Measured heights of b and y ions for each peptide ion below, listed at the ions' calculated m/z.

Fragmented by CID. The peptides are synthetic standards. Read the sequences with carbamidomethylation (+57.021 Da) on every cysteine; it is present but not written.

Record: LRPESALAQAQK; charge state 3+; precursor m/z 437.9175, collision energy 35
147.113  50 [y1], 237.637  20 [y4²⁺], 270.192  10 [b2], 273.156  110 [y5²⁺], 275.171  40 [y2], 292.164  20 [b5²⁺],
327.682  260 [b6²⁺], 329.698  280 [y6²⁺], 346.208  110 [y3], 365.216  40 [y7²⁺], 384.224  999 [b7²⁺], 419.743  649 [b8²⁺],
474.267  310 [y4], 483.772  120 [b9²⁺], 496.288  20 [b4], 519.291  120 [b10²⁺], 521.780  20 [y10²⁺], 545.304  609 [y5],
583.320  509 [b5], 654.357  420 [b6], 658.388  180 [y6], 767.441  80 [b7], 838.478  10 [b8]

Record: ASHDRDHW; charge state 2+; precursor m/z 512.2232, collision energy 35
159.076  70 [b2], 205.097  130 [y1], 284.135  10 [b5²⁺], 296.135  30 [b3], 341.649  10 [b6²⁺], 342.156  180 [y2],
410.178  999 [b7²⁺], 411.162  260 [b4], 433.189  859 [y6²⁺], 457.183  60 [y3], 476.705  340 [y7²⁺], 567.263  80 [b5],
613.284  240 [y4], 682.290  340 [b6], 728.311  140 [y5], 819.349  380 [b7], 865.370  20 [y6]

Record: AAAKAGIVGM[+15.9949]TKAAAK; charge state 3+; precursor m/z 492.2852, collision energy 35
147.113  61 [y1], 214.119  61 [b3], 218.150  61 [y2], 289.187  30 [y3], 341.716  30 [b8²⁺], 342.214  151 [b4],
360.224  182 [y4], 368.705  91 [y7²⁺], 370.227  91 [b9²⁺], 397.215  303 [y8²⁺], 413.251  151 [b5], 443.744  61 [b10²⁺],
446.750  212 [y9²⁺], 503.292  61 [y10²⁺], 531.802  333 [y11²⁺], 558.316  151 [b12²⁺], 567.321  726 [y12²⁺], 583.356  575 [b7],
589.367  242 [y6], 593.834  91 [b13²⁺], 629.353  91 [b14²⁺], 631.368  424 [y13²⁺], 664.871  212 [b15²⁺], 666.887  999 [y14²⁺],
682.425  272 [b8], 702.406  151 [y15²⁺], 736.402  61 [y7], 739.446  121 [b9], 793.424  272 [y8], 892.492  61 [y9],
987.529  61 [b11]

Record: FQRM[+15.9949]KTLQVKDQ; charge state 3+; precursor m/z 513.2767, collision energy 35
262.103  143 [y2], 354.187  856 [b5²⁺], 390.198  285 [y3], 404.710  571 [b6²⁺], 432.235  285 [b3], 461.252  714 [b7²⁺],
480.280  428 [y8²⁺], 489.267  571 [y4], 574.816  714 [b9²⁺], 617.325  571 [y5], 631.848  285 [y10²⁺], 638.863  428 [b10²⁺],
696.377  999 [b11²⁺], 707.366  571 [b5], 730.409  571 [y6], 831.457  143 [y7]